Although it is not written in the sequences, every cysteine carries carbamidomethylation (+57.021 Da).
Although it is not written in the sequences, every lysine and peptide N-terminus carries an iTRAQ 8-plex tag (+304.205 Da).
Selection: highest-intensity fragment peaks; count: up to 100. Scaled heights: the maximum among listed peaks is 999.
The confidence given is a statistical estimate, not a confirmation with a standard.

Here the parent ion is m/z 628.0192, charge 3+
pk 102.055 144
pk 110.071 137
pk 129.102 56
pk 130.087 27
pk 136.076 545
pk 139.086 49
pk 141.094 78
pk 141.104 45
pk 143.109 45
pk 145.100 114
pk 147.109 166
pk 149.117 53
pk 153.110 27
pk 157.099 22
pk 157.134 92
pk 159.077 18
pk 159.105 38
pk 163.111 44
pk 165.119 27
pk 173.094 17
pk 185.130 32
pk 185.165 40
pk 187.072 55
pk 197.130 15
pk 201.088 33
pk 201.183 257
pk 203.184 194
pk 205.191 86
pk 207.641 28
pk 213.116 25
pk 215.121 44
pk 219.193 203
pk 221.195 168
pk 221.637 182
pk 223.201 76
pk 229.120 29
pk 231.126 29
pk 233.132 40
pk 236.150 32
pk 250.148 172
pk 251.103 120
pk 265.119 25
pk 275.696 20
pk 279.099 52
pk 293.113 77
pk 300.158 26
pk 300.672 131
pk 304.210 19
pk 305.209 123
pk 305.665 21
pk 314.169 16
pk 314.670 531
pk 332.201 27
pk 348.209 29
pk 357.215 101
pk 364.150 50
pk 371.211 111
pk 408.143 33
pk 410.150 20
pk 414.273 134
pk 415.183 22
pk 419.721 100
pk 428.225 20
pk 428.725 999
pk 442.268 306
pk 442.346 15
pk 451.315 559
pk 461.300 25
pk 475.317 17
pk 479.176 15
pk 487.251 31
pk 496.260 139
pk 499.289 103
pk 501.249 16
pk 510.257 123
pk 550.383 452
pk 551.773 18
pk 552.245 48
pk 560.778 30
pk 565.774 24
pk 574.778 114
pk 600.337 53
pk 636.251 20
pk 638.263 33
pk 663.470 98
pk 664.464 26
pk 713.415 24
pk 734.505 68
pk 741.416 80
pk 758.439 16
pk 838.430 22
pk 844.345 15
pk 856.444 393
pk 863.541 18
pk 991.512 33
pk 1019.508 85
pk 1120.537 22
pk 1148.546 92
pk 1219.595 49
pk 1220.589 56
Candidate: HGEIDYEAIVK - near certain, 99%
Modified residues: only the fixed ones | Monoisotopic mass: 1881.0457 Da | Precursor error: -5.3 ppm | Bond coverage: 10 of 10 | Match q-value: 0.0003 | Precursor neutral mass: 1881.036 Da | Residues whose order the peaks leave open: none
Annotation: y1 451.315; y2 550.383; y2^2 275.696; y3 663.470; y4 734.505; y5 863.541; b1 442.268; b1^2 221.637; b2 499.289; b2^2 250.148; b3^2 314.670; b4 741.416; b4^2 371.211; b5 856.444; b5^2 428.725; b6 1019.508; b6^2 510.257; b7 1148.546; b7^2 574.778; b8 1219.595; b3-18^2 305.665; b5-18 838.430; b5-18^2 419.721; b6-18^2 501.249; b7-18^2 565.774; a1 414.273; a3 600.337; a6 991.512; internal AI-28 157.134; internal GE-28 159.077; internal AI 185.130; internal GE 187.072; internal EA 201.088; internal YE-28 265.119; internal YE 293.113; internal EAI 314.169; internal YEA 364.150; internal GEID 415.183; internal DYEA 479.176; immonium E 102.055; immonium H 110.071; immonium Y 136.076; intact tag 305.209; b8 13C 1220.589

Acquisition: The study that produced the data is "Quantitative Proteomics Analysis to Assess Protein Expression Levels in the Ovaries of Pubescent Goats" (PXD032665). The sample was sourced from Capra hircus. Recorded for this sample: strain: Anhui white goat; material: ovary; itraq mix: prepubertal and pubertal ovaries. Peptides were generated by digestion with trypsin. MS instrument: Q Exactive HF.